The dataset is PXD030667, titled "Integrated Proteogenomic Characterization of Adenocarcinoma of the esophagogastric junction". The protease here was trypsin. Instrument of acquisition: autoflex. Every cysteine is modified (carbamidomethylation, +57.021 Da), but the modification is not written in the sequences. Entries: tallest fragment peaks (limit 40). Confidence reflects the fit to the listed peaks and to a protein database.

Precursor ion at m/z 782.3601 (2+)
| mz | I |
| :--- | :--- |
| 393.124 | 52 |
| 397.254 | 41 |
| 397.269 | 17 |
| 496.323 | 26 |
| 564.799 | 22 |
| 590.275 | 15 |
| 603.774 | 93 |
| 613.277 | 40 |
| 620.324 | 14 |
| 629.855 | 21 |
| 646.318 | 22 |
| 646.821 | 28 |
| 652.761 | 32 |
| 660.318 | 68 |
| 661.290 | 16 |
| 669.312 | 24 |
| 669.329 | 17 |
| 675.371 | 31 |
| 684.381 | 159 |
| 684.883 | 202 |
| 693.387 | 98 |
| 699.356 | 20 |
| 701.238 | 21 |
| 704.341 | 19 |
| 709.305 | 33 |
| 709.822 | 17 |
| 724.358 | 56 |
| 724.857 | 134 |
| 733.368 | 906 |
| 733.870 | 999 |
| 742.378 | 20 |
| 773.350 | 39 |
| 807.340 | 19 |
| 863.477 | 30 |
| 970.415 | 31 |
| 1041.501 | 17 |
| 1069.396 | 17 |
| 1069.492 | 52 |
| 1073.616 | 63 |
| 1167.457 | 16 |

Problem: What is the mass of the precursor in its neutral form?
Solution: 1562.706 Da. Working: subtract the proton mass 1.00728 from the m/z, then multiply by 2.

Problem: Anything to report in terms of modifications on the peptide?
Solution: Yes. Modification entry: phosphorylation on S1 and phosphorylation on S3.

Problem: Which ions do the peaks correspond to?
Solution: [(397.25, "y3"), (496.32, "y4"), (863.48, "y7"), (1073.62, "y9"), (701.24, "b5"), (1167.46, "b9"), (652.76, "b10^2"), (709.31, "b11^2"), (393.12, "b3-H3PO4"), (807.34, "b7-H3PO4"), (970.42, "b8-H3PO4"), (1069.49, "b9-H3PO4"), (603.77, "b10-H3PO4^2"), (660.32, "b11-H3PO4^2"), (733.37, "prec-H3PO4^2"), (773.35, "prec-H2O^2"), (733.87, "prec-H3PO4^2 M+1")]

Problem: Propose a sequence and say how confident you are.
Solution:
1. S[Phospho]RS[Phospho]PLGFYVHLK (prob. 0.99)

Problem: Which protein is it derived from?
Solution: RNA-binding protein 12B (RBM12B, Q8IXT5), residues 278 to 289.

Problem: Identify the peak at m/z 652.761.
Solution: The peak at m/z 652.761 is b10^2: the first 10 residues (SRSPLGFYVH), charge 2+.